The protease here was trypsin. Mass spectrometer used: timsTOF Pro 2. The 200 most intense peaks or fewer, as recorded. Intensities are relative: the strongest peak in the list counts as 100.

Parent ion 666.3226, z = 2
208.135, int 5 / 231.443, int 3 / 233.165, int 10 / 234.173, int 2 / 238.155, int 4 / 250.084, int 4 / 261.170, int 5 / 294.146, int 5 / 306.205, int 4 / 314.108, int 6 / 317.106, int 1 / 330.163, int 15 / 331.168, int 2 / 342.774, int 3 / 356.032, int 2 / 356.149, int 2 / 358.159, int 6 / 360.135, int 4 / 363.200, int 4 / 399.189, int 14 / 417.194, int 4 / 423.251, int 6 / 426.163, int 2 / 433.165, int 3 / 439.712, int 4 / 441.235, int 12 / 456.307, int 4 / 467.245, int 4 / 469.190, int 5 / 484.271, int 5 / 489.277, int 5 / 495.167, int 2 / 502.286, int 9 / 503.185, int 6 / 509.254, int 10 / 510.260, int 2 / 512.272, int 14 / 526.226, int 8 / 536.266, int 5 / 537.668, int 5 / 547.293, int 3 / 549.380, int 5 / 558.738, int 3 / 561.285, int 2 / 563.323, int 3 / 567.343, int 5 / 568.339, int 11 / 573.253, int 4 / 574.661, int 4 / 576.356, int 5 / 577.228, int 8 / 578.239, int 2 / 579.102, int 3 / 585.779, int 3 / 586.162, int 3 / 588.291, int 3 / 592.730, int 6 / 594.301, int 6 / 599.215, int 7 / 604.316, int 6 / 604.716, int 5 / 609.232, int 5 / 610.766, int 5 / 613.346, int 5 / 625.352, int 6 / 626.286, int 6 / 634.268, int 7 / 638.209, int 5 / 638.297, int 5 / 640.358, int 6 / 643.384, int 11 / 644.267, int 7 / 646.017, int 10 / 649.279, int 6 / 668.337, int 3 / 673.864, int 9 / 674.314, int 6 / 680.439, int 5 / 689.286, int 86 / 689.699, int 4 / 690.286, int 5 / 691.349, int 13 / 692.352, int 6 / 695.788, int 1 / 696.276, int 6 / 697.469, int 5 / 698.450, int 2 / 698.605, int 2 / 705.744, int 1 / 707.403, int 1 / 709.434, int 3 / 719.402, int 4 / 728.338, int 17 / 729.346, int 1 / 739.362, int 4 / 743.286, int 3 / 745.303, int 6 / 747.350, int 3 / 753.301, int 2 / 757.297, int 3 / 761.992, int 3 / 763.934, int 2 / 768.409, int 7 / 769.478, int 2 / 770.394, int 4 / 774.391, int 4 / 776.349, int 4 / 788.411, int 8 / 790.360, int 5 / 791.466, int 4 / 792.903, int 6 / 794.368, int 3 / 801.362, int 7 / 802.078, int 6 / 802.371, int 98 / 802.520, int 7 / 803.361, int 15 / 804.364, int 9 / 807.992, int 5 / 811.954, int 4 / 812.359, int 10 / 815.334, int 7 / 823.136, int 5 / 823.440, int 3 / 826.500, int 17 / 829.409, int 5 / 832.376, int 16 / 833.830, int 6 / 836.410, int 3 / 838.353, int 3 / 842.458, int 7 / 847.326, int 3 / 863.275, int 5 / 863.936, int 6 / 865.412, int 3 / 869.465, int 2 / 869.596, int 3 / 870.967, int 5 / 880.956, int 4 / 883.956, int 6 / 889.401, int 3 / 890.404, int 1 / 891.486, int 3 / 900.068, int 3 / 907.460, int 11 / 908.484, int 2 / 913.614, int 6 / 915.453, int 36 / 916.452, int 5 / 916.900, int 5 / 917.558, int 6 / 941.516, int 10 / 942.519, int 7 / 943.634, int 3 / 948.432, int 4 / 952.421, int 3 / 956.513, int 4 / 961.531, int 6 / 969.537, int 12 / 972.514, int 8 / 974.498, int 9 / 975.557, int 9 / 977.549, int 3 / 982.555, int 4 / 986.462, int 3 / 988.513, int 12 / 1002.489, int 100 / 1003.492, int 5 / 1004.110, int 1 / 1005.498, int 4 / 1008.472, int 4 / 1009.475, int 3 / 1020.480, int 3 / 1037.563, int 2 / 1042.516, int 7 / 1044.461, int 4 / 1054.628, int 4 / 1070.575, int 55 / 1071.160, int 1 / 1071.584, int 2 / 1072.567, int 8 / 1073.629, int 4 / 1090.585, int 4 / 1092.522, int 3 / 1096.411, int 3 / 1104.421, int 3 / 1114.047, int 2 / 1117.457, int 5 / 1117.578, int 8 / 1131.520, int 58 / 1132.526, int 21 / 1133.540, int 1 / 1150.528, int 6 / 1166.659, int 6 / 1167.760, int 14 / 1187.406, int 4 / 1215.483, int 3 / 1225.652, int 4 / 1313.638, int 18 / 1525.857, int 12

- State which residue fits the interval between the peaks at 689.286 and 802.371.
  The observed gap, 113.085, agrees with the residue mass of leucine or isoleucine (L/I), 113.084.

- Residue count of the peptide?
  Peptide length = 11 residues.

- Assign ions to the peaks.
  * 330.163 = b(3)+
* 331.168 = b(3)+ iso1
* 363.200 = y(3)+
* 399.189 = b(4)-H2O+
* 417.194 = b(4)+
* 512.272 = b(5)-H2O+
* 526.226 = y(4)+
* 625.352 = b(6)-H2O+
* 689.286 = y(5)+
* 690.286 = y(5)+ iso1
* 788.411 = b(7)-H2O+
* 802.371 = y(6)+
* 915.453 = y(7)+
* 916.452 = y(7)+ iso1
* 1002.489 = y(8)+
* 1003.492 = y(8)+ iso1
* 1131.520 = y(9)+
* 1132.526 = y(9)+ iso1

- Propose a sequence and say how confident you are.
  SLESLIYM(diox)STR
Certainty: good

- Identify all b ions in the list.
  b3 and b4.